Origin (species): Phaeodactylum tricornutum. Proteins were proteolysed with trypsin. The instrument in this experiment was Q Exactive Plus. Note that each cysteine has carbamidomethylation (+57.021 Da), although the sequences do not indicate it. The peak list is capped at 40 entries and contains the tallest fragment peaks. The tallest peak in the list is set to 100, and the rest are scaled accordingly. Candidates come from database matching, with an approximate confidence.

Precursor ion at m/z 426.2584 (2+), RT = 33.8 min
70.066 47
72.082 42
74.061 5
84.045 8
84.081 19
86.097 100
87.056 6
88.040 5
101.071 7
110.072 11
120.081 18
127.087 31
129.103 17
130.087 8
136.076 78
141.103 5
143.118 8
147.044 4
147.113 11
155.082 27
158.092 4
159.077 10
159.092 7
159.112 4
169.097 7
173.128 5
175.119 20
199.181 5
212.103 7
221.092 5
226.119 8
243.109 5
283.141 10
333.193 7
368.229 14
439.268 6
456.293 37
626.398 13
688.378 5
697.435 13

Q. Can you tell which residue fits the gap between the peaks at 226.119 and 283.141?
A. A gap of 57.022 fits glycine (G), residue mass 57.021.

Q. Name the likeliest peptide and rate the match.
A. GPAGIPALR [confident]

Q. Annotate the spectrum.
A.
175.119 y1
456.293 y4
626.398 y6
697.435 y7
155.082 b2
226.119 b3
283.141 b4
158.092 y1-NH3
439.268 y4-NH3
127.087 a2
141.103 internal PA-CO
169.097 internal PA
70.066 imm P
86.097 imm L/I

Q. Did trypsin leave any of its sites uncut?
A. No site was missed.

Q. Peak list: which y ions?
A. y1, y4, y6 and y7.

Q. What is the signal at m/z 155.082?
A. The ion b2 accounts for m/z 155.082: the first 2 residues (GP), charge 1+.

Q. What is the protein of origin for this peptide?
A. Methyltransferase (PTTT1_LOCUS54342, A0A8J9SJD4), residues 64 to 72; number of other genes with the same peptide: 1.